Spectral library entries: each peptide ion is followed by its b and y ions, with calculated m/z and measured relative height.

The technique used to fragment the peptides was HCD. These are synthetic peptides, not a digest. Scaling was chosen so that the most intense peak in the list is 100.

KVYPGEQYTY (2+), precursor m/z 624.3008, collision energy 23
(182.0812 42%) (y1),(228.1707 6%) (b2),(283.1288 42%) (y2),(391.2340 69%) (b3),(401.7083 4%) (b7++),(446.1922 5%) (y3),(483.2400 8%) (b8++),(488.2867 3%) (b4),(533.7639 38%) (b9++),(545.3082 2%) (b5),
(574.2507 4%) (y4),(674.3508 12%) (b6),(760.3148 2%) (y6),(802.4094 32%) (b7),(857.3676 100%) (y7),(965.4727 60%) (b8),(1020.4309 10%) (y8),(1066.5204 50%) (b9)

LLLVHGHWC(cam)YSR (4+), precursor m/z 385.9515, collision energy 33
(175.1190 17%) (y1),(227.1754 31%) (b2),(262.1510 14%) (y2),(368.1594 27%) (y8+++),(386.1658 3%) (y5++),(401.1822 10%) (y9+++),(425.2143 31%) (y3),(438.8769 4%) (y10+++),(454.6952 22%) (y6++),(483.2060 32%) (y7++),
(551.7354 100%) (y8++),(585.2449 57%) (y4),(601.2697 20%) (y9++),(657.8116 10%) (y10++),(771.3243 60%) (y5),(908.3832 31%) (y6),(965.4047 68%) (y7),(1102.4635 4%) (y8)

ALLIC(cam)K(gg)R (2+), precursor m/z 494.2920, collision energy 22
(175.1190 5%) (y1),(185.1284 51%) (b2),(298.2125 49%) (b3),(345.6894 7%) (y4++),(402.2314 100%) (y5++),(411.2966 10%) (b4),(417.2568 7%) (y2),(458.7735 13%) (y6++),(571.3272 2%) (b5),(577.2875 73%) (y3),
(690.3716 73%) (y4),(803.4556 58%) (y5),(813.4651 2%) (b6)

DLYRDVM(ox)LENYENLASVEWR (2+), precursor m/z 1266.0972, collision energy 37
(175.1190 50%) (y1),(229.1183 9%) (b2),(361.1983 100%) (y2),(392.1816 5%) (b3),(490.2408 14%) (y3),(548.2827 18%) (b4),(589.3093 9%) (y4),(663.3097 36%) (b5),(676.3413 9%) (y5),(714.8268 5%) (b11++),
(747.3784 18%) (y6),(762.3781 14%) (b6),(860.4625 14%) (y7),(974.5054 18%) (y8),(1103.5480 14%) (y9),(1266.6113 100%) (y10),(1380.6543 23%) (y11),(1509.6969 9%) (y12),(1622.7809 14%) (y13)

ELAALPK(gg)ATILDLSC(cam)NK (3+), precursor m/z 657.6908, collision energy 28
(147.1128 1%) (y1),(243.1339 8%) (b2),(261.1557 2%) (y2),(314.1711 5%) (b3),(385.2082 6%) (b4),(421.1864 4%) (y3),(425.2104 2%) (y7++),(498.2922 4%) (b5),(508.2184 10%) (y4),(621.3025 9%) (y5),
(688.8638 1%) (y11++),(736.3294 22%) (y6),(737.3901 100%) (y12++),(793.9322 15%) (y13++),(829.4507 2%) (y14++),(849.4135 19%) (y7),(864.9693 8%) (y15++),(962.4976 4%) (y8),(1063.5452 4%) (y9),(1134.5823 4%) (y10),
(1473.7729 1%) (y12)

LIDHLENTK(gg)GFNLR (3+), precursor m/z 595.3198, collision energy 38
(175.1190 21%) (y1),(227.1754 4%) (b2),(240.1343 2%) (b4++),(288.2030 6%) (y2),(342.2024 1%) (b3),(402.2459 9%) (y3),(424.7405 2%) (y6++),(475.2643 2%) (y7++),(479.2613 16%) (b4),(532.2858 1%) (y8++),
(549.3143 14%) (y4),(592.3453 11%) (b5),(606.3358 100%) (y5),(721.3879 14%) (b6),(721.8786 1%) (y11++),(779.3920 2%) (y12++),(835.4308 6%) (b7),(848.4737 10%) (y6),(936.4785 5%) (b8),(949.5214 4%) (y7),
(1063.5643 3%) (y8),(1192.6069 6%) (y9),(1305.6909 3%) (y10)